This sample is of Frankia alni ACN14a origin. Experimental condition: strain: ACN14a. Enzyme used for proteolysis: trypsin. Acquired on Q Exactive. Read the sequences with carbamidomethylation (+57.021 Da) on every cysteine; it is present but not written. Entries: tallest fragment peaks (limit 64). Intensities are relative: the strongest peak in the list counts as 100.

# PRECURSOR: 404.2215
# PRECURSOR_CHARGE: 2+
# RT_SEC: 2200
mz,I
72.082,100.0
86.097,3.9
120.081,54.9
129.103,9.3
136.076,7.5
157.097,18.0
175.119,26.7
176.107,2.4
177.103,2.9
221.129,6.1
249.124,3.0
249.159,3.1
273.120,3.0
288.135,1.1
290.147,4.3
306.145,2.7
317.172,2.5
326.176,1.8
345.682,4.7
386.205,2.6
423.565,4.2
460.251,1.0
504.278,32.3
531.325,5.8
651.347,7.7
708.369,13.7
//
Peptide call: VGFTLDR (prob. 99%)
Mods: none | Elemental formula: C36H58N10O11 | Calculated monoisotopic mass: 806.4287 Da | Precursor error: -0.3 ppm | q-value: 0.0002 | Protein match: Type 1 encapsulin shell protein (FRAAL4503, Q0RH88) | Organism: Frankia alni | Neutral mass: 806.428 Da | Residues whose order the peaks leave open: T4-L5
Annotation: 175.119 is y1 | 290.147 is y2 | 504.278 is y4 | 651.347 is y5 | 326.176 is y5^2+ | 708.369 is y6 | 157.097 is b2 | 273.120 is y2-NH3 | 386.205 is y3-NH3 | 317.172 is y5-H2O^2+ | 345.682 is y6-H2O^2+ | 129.103 is a2 | 221.129 is internal FT-CO | 249.124 is internal FT | 288.135 is internal GFT-H2O | 306.145 is internal GFT | 72.082 is Imm-V | 86.097 is Imm-L/I | 120.081 is Imm-F